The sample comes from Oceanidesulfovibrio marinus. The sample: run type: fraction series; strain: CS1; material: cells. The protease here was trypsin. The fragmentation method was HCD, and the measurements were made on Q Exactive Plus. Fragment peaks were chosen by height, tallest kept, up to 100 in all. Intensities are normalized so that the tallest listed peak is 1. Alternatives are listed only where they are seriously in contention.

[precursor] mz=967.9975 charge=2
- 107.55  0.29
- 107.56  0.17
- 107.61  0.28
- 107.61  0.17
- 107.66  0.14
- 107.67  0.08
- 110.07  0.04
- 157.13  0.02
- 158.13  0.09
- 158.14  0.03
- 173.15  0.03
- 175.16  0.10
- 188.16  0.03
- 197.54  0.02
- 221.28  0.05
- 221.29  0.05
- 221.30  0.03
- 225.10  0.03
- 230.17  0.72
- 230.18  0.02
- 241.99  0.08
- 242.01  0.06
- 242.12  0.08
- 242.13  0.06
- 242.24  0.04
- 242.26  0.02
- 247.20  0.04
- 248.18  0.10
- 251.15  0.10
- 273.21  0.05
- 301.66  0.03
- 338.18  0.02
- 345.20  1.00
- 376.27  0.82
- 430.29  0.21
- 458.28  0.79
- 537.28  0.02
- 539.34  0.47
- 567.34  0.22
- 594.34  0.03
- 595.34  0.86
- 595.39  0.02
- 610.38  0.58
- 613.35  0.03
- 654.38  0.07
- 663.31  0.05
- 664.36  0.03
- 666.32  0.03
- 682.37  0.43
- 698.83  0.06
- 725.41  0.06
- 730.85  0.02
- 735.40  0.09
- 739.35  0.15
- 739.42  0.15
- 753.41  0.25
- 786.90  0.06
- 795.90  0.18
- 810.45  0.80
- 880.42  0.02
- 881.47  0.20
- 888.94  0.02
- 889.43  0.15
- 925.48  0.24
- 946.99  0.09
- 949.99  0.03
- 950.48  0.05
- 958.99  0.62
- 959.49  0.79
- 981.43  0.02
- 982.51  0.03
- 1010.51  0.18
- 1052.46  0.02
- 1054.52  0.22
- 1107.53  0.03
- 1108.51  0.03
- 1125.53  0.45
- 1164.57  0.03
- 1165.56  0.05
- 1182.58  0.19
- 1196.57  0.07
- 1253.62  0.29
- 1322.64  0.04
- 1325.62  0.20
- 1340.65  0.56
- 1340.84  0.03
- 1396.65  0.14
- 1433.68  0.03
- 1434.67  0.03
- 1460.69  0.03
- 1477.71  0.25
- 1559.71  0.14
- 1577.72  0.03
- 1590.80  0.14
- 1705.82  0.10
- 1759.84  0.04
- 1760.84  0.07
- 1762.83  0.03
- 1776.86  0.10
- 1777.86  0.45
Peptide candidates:
* [TMT6plex]-DLHSAQEDAEAYK[TMT6plex], probability 99%
PTMs: a TMT 6/10/11-plex tag on the N-terminus and a TMT 6/10/11-plex tag on K13
Calculated monoisotopic mass: 1933.9787 Da
Mass error: +0.9 ppm
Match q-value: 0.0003
Neutral mass: 1933.980 Da
Residues whose order the peaks leave open: none
Annotated peaks:
ion	m/z
immonium H	110.07
internal-HS	225.10
intact tag	230.17
internal-LH	251.15
internal-LHS	338.18
b1	345.20
y1	376.27
a2	430.29
b2	458.28
y2	539.34
a3	567.34
b3	595.34
y3	610.38
a4	654.38
b10²⁺	663.31
b4-H2O	664.36
b4	682.37
b11²⁺	698.83
a5	725.41
b5-H2O	735.40
y11²⁺	739.35
y4	739.42
b5	753.41
y12-H2O²⁺	786.90
y12²⁺	795.90
y5	810.45
b6	881.47
y6	925.48
parent-H2O²⁺	958.99
parent-NH3²⁺	959.49
a7	982.51
b7	1010.51
y7	1054.52
b8-H2O	1107.53
b8-NH3	1108.51
b8	1125.53
y8-H2O	1164.57
y8-NH3	1165.56
y8	1182.58
b9	1196.57
y9	1253.62
y10-H2O	1322.64
b10	1325.62
y10	1340.65
b11	1396.65
y11-NH3	1460.69
y11	1477.71
b12	1559.71
y12	1590.80